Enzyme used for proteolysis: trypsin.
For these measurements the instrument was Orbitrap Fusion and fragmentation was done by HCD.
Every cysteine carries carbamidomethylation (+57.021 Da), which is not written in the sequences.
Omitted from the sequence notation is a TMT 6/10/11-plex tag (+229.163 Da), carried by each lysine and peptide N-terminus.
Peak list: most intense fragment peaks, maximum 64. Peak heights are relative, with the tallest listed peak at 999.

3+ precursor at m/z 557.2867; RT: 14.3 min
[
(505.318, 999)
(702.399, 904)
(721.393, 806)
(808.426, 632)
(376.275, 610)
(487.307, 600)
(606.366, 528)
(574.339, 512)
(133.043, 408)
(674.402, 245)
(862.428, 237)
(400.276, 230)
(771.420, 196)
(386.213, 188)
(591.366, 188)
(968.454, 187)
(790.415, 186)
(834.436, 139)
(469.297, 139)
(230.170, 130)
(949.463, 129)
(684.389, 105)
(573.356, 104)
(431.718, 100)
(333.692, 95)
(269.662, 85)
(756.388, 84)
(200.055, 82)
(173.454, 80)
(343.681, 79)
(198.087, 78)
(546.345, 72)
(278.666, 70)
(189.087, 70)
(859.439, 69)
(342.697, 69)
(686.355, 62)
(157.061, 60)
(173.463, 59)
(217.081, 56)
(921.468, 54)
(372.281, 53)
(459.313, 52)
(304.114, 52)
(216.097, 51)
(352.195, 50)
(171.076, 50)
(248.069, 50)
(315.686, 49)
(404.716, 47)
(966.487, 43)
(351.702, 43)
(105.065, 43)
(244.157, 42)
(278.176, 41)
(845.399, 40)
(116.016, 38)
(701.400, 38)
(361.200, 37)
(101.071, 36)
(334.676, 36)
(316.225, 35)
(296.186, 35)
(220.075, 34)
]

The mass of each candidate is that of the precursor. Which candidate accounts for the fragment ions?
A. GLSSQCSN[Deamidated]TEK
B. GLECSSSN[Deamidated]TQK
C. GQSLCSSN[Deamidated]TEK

A; GLSSQCSN[Deamidated]TEK.

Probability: 0.99
Peak identities: immonium Q (101.071), immonium C(cam) (133.043), int(N[Deamidated]T-CO) (189.087), int(SQ-H2O) (198.087), int(SQ) (216.097), int(N[Deamidated]T) (217.081), int(CS-CO) (220.075), intact tag (230.170), y2-H2O^2+ (244.157), int(CS) (248.069), int(SN[Deamidated]T) (304.114), y4-H2O^2+ (352.195), y4^2+ (361.200), a2 (372.281), y1 (376.275), b2 (400.276), y5^2+ (404.716), a3 (459.313), b3-H2O (469.297), b3 (487.307), y2 (505.318), a4 (546.345), b4 (574.339), y3 (606.366), a5 (674.402), b5-H2O (684.389), b5 (702.399), y4 (721.393), y5-H2O (790.415), y5 (808.426), a6 (834.436), b6-NH3 (845.399), b6 (862.428), a7 (921.468), b7 (949.463), y6 (968.454)